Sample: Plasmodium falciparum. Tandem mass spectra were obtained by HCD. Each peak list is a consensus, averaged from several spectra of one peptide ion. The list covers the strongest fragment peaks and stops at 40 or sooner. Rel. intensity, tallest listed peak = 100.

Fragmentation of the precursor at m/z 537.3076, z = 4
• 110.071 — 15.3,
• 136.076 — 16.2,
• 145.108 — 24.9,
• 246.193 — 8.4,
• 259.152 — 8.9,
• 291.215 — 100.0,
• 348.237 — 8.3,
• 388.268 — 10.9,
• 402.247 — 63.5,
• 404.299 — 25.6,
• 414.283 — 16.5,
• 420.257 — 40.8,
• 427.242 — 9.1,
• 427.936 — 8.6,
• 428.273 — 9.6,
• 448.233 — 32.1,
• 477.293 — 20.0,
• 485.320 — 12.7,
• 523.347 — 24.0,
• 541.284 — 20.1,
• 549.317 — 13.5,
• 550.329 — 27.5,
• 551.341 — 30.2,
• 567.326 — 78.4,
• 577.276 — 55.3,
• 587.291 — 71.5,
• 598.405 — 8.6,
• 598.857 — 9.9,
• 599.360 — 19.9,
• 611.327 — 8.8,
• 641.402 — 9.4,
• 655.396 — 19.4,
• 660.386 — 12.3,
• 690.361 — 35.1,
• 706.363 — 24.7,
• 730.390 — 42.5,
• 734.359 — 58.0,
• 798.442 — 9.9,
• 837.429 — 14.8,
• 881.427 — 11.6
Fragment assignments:
448.233  y3
577.276  y4
690.361  y5
837.429  y6
660.386  y9++
798.442  y11++
414.283  b3
551.341  b4
550.329  b7++
598.857  b8++
655.396  b9++
523.347  a4
549.317  internal FEK(itraq4)
110.071  Imm-H
145.108  tag ion
Assignment: (itraq4)-VLGHFEK(itraq4)PLFLELC(cam)R (confidence 0.99)
Mods: an iTRAQ 4-plex tag on the N-terminus, an iTRAQ 4-plex tag on K7 and carbamidomethylation on C14
Formula: C95[13C]6H160N24[15N]2O23S
Theoretical neutral mass: 2145.2012 Da
Matched intensity: 33%
Order not shown by the fragments: V1-G3, F5-E6, L13-R15